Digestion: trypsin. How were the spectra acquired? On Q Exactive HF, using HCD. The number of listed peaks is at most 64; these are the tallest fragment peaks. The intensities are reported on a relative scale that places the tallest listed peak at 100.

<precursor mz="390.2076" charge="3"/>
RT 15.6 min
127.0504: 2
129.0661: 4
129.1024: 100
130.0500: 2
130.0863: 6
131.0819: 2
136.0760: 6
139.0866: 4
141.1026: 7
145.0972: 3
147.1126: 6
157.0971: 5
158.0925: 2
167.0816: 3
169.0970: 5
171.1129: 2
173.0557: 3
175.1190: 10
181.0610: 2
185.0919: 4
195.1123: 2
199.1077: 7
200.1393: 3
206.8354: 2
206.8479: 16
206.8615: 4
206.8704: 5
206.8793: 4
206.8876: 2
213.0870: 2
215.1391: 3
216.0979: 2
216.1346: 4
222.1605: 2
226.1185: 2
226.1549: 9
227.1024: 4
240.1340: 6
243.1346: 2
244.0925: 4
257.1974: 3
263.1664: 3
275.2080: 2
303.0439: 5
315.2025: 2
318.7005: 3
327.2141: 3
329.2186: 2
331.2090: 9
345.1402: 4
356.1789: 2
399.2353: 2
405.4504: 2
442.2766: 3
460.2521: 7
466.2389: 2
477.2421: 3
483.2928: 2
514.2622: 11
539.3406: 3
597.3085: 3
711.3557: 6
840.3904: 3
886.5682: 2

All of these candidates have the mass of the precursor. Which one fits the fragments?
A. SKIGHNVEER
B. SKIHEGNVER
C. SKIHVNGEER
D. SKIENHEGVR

Option D. The b and y ions that match come to 5 for A, 5 for B, 5 for C and 10 for D.

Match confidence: almost certain
Labelled peaks: [(158.0925, "y1-NH3"), (175.1190, "y1"), (199.1077, "b2-NH3"), (216.1346, "b2"), (329.2186, "b3"), (331.2090, "y3"), (356.1789, "y6++"), (460.2521, "y4"), (477.2421, "y8++"), (597.3085, "y5"), (711.3557, "y6"), (840.3904, "y7")]